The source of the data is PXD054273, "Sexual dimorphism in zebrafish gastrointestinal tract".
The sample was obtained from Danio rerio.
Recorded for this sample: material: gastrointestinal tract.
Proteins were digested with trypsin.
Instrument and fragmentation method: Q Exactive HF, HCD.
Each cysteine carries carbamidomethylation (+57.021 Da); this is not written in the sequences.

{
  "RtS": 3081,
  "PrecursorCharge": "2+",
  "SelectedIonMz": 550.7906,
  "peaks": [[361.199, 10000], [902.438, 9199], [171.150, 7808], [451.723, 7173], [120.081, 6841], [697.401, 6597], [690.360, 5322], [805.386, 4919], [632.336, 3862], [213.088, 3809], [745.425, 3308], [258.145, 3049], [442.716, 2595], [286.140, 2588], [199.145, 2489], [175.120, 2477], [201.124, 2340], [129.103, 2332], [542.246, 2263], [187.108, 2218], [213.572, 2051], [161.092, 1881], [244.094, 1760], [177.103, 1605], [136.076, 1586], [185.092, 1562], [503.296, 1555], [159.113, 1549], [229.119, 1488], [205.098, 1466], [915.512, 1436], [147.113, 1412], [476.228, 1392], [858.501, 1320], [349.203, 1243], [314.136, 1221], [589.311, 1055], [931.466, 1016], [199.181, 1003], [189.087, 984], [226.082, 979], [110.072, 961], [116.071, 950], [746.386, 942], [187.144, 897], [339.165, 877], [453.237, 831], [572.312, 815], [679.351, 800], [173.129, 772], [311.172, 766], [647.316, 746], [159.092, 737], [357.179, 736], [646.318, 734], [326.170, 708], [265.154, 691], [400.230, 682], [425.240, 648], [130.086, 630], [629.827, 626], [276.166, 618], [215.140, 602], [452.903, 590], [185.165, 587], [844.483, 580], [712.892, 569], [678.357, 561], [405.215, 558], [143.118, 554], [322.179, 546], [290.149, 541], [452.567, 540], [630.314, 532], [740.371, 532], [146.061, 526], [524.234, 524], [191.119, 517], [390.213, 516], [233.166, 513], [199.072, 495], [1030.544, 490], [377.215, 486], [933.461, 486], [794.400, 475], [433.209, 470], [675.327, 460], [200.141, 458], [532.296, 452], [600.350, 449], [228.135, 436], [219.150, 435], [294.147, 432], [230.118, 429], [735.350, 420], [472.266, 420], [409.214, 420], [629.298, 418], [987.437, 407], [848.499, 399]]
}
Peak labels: 175.120 y1, 361.199 y2, 476.228 y3, 589.311 y4, 690.360 y5, 805.386 y6, 902.438 y7, 451.723 y7²⁺, 199.145 b2, 442.716 y7-H2O²⁺, 171.150 a2, 314.136 internal-PDT, 542.246 internal-PDTLD, 159.092 imm(W)
Peptide candidates:
* VVPDTLDWR: 99%
Modifications: none
Elemental formula: C50H77N13O15
Precursor error: +0.4 ppm
Bond coverage: 7 of 8
Source protein: Cathepsin S, ortholog 2, tandem duplicate 2 isoform X1 (ctss2.2, A0A8M3ATF0)
Residues: 121-129
Neutral mass: 1099.567 Da
Order not shown by the fragments: none